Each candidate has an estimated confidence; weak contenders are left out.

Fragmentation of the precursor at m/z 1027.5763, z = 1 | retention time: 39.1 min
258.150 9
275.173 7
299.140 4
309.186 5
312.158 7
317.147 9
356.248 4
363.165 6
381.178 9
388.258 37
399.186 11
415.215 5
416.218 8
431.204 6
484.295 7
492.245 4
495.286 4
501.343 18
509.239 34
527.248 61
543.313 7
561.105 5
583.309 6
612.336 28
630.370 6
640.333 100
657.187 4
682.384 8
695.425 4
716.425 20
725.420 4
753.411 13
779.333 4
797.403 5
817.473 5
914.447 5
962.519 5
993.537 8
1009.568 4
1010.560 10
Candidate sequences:
1) (pyro)-QVTSQILQK	99%
Calculated mass: 1026.5710 Da; Precursor mass error: -1.9 ppm; Explained intensity: 77%; Backbone bonds with an ion: 6 of 8; From protein: Hepatoma-derived growth factor-related protein 2 (HDGFL2, Q7Z4V5); Protein positions: 507-515; Measured neutral mass: 1026.569 Da
Peak assignments:
  275.173 y2
  299.140 internal TSQ-H2O
  312.158 b3
  317.147 internal TSQ
  381.178 b4-H2O
  388.258 y3
  399.186 b4
  416.218 internal VTSQ
  501.343 y4
  509.239 b5-H2O
  527.248 b5
  612.336 a6
  640.333 b6
  716.425 y6
  725.420 a7
  753.411 b7
  817.473 y7
  1009.568 p-H2O
  1010.560 p-NH3

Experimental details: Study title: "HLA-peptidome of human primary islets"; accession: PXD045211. Sample organism: Homo sapiens. Conditions of this sample: material: pancreatic islets; clinical group: non-diabetic donor; treatment: none (untreated); extract: HLA class I-bound peptides (W6/32 immunoprecipitation). The spectra come from peptides that were not subjected to protease digestion. Acquisition was done on timsTOF SCP.